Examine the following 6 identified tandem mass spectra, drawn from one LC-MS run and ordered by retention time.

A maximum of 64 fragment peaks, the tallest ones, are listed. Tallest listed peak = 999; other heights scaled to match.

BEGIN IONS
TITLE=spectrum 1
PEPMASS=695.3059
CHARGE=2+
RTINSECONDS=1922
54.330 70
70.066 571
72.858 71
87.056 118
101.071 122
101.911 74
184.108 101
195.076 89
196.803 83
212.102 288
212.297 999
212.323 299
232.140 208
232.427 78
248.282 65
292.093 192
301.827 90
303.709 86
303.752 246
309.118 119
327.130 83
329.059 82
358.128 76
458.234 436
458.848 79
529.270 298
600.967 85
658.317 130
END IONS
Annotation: y2 = 232.140, y4 = 458.234, y5 = 529.270, y6 = 658.317, b2 = 212.102, b2-NH3 = 195.076, b3-NH3 = 309.118, a1 = 87.056, a2 = 184.108, PND internal = 327.130, immonium P = 70.066, immonium Q = 101.071
Candidate: NPNDQYEAPEGR [good, 90%]
Molecular formula: C57H84N18O23
Bonds covered: 5 of 11
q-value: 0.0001
Stretches of unproven order: N1-P2, N3-Y6, P9-E10, G11-R12

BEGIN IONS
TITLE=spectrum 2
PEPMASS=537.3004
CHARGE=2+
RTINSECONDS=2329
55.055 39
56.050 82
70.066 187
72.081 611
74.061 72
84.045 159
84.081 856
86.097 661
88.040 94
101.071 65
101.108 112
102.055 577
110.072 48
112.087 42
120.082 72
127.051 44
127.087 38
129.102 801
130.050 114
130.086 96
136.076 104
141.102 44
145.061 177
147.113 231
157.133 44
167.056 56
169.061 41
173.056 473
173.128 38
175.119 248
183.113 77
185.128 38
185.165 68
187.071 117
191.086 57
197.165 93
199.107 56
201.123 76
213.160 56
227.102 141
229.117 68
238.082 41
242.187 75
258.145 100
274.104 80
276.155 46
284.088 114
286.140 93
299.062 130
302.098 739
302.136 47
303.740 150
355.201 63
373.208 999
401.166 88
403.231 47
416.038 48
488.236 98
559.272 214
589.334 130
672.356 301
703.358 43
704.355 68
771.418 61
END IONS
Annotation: y1 = 175.119, y3 = 403.231, y5 = 589.334, y6 = 704.355, b2 = 242.187, a1 = 101.108, immonium V = 72.081, immonium Q-NH3 = 84.045, immonium K-NH3 = 84.081, immonium L/I = 86.097, immonium D = 88.040, immonium Q = 101.071, immonium R-NH3 = 112.087
Candidate: KLQDSVLDR [firm, 99%]
Molecular formula: C45H80N14O16
Bonds covered: 5 of 8
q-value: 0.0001
Stretches of unproven order: K1-L2, S5-V6, L7-D8

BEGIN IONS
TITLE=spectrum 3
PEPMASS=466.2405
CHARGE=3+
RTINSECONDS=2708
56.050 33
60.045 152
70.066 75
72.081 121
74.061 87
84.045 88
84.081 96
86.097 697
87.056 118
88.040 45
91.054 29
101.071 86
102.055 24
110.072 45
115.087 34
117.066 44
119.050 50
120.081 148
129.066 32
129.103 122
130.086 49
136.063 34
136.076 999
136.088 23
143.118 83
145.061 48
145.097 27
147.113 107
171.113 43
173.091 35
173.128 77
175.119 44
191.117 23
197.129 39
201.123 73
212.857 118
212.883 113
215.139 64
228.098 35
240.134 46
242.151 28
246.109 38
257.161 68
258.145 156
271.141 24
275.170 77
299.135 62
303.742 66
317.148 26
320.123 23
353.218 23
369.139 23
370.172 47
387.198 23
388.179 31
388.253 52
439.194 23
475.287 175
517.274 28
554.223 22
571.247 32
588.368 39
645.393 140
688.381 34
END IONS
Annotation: y1 = 147.113, y1(2+) = 74.061, y2 = 275.170, y3 = 388.253, y4 = 475.287, y5 = 588.368, y6 = 645.393, b2 = 145.061, b3 = 246.109, b4 = 317.148, b5 = 388.179, y1-H2O = 129.103, y1-NH3 = 130.086, y2-H2O = 257.161, y2-NH3 = 258.145, b3-H2O = 228.098, b4-H2O = 299.135, b5-H2O = 370.172, b7-H2O = 571.247, a1 = 60.045, a2 = 117.066, GL-CO internal = 143.118, TA-CO internal = 145.097, GL internal = 171.113, TA internal = 173.091, LS-CO internal = 173.128, LS internal = 201.123, LQ internal = 242.151, immonium Q-NH3 = 84.045, immonium K-NH3 = 84.081, immonium L/I = 86.097, immonium N = 87.056, immonium Q = 101.071, immonium Y = 136.076
Candidate: SGTAASNYGLSLQK [firm, 99%]
Molecular formula: C59H97N17O22
Bonds covered: 10 of 13
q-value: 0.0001
Stretches of unproven order: S1-G2, S6-Y8

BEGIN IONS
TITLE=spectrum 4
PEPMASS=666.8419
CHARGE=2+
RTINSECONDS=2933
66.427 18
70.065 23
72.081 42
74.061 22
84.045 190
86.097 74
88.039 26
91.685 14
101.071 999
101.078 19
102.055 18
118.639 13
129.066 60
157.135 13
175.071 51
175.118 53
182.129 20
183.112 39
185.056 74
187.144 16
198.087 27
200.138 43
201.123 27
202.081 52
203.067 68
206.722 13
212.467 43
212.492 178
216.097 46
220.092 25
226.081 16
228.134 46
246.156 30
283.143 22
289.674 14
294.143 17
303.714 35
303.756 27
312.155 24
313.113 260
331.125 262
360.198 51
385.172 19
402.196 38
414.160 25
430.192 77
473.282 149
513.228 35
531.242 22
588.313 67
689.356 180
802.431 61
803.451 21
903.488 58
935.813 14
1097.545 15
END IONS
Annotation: y1 = 175.118, y2 = 246.156, y3 = 360.198, y4 = 473.282, y5 = 588.313, y6 = 689.356, y7 = 802.431, y8 = 903.488, b2 = 203.067, b3 = 331.125, b4 = 430.192, b5 = 531.242, b2-H2O = 185.056, b3-H2O = 313.113, b5-H2O = 513.228, a1 = 88.039, a2 = 175.071, a4 = 402.196, VT-H2O internal = 183.112, SQ-H2O internal = 198.087, QV-CO internal = 200.138, VT internal = 201.123, SQ internal = 216.097, QV internal = 228.134, immonium V = 72.081, immonium T = 74.061, immonium Q-NH3 = 84.045, immonium L/I = 86.097, immonium Q = 101.071
Candidate: DSQVTLTDLNAR [firm, 99%]
Molecular formula: C54H93N17O22
Bonds covered: 10 of 11
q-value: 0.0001
Stretches of unproven order: D1-S2

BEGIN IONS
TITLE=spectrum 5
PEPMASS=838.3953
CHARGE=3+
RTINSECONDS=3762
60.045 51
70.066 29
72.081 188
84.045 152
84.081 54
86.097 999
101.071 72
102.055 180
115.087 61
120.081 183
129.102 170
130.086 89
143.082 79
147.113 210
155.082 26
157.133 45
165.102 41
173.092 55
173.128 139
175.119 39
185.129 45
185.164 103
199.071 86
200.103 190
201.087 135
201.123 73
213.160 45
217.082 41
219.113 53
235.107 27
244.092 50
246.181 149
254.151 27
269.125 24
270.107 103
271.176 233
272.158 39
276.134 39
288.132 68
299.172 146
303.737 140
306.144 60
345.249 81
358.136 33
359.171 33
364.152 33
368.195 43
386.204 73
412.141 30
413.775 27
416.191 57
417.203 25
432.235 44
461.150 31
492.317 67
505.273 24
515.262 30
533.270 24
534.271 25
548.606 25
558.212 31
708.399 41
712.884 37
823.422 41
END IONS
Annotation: y1 = 147.113, y2 = 246.181, y3 = 345.249, y3(2+) = 173.128, y4 = 492.317, y6 = 708.399, y7 = 823.422, b2 = 143.082, b3 = 200.103, b4 = 299.172, b5 = 386.204, b6 = 533.270, y1-H2O = 129.102, y1-NH3 = 130.086, b5-H2O = 368.195, b6-H2O = 515.262, a2 = 115.087, a4 = 271.176, a6 = 505.273, LA-CO internal = 157.133, AE-CO internal = 173.092, LA internal = 185.129, ES-H2O internal = 199.071, AE internal = 201.087, SL internal = 201.123, ES internal = 217.082, FA internal = 219.113, SF internal = 235.107, EN internal = 244.092, SLA-H2O internal = 254.151, SLA internal = 272.158, SFA-H2O internal = 288.132, SFA internal = 306.144, NDQ internal = 358.136, TDF internal = 364.152, EDTD internal = 461.150, immonium S = 60.045, immonium V = 72.081, immonium E-H2O = 84.045, immonium K-NH3 = 84.081, immonium L/I = 86.097, immonium Q = 101.071, immonium E = 102.055, immonium F = 120.081
Candidate: AAGVSFAENDQAESLAEDTDFVVK [good, 90%]
Molecular formula: C108H165N27O42
Bonds covered: 11 of 23
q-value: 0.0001
Stretches of unproven order: A7-E17, T19-D20

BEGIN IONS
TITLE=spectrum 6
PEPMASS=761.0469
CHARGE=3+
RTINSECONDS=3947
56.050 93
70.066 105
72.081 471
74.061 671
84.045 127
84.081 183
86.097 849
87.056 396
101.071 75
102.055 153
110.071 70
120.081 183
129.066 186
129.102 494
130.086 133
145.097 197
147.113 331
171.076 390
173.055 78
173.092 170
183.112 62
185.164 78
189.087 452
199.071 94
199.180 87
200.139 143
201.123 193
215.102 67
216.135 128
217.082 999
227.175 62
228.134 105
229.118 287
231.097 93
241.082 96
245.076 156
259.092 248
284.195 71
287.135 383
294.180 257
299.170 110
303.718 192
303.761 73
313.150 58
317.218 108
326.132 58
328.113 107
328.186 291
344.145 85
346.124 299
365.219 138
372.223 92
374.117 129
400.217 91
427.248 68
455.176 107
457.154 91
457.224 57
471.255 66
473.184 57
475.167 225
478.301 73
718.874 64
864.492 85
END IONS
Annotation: y1 = 147.113, y1(2+) = 74.061, y2 = 294.180, y3 = 365.219, y3(2+) = 183.112, y4 = 478.301, y8 = 864.492, b2 = 217.082, b3 = 346.124, b4 = 475.167, y1-H2O = 129.102, y1-NH3 = 130.086, b2-H2O = 199.071, b3-H2O = 328.113, b4-H2O = 457.154, a2 = 189.087, EV-CO internal = 201.123, VD internal = 215.102, SK internal = 216.135, EV internal = 229.118, EE-CO internal = 231.097, EE-H2O internal = 241.082, DE internal = 245.076, EE internal = 259.092, LVA internal = 284.195, EVD-H2O internal = 326.132, VDL internal = 328.186, EVD internal = 344.145, DEE internal = 374.117, DEEV internal = 473.184, immonium P = 70.066, immonium V = 72.081, immonium E-H2O = 84.045, immonium K-NH3 = 84.081, immonium L/I = 86.097, immonium E = 102.055, immonium F = 120.081
Candidate: TDEEVDLVADDSKPFAALAFK [good, 90%]
Molecular formula: C102H157N23O36
Bonds covered: 8 of 20
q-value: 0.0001
Stretches of unproven order: T1-D2, V5-K13, P14-A17
Looks chimeric with: TANIALLVYEDGIK (2+, m/z 760.42): b2 = 173.092, b3 = 287.135, y3 = 317.218, b4 = 400.217, b5 = 471.255

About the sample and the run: The analysed material came from Fructobacillus tropaeoli. Recorded for this sample: strain: CRL 2034; material: cell-free extract; medium: MRSf; time: 24 h growth; extract: size-exclusion chromatography selenium peak fraction, trypsin digest. Proteolysis: trypsin. Instrument: Q Exactive HF (fragmentation by HCD).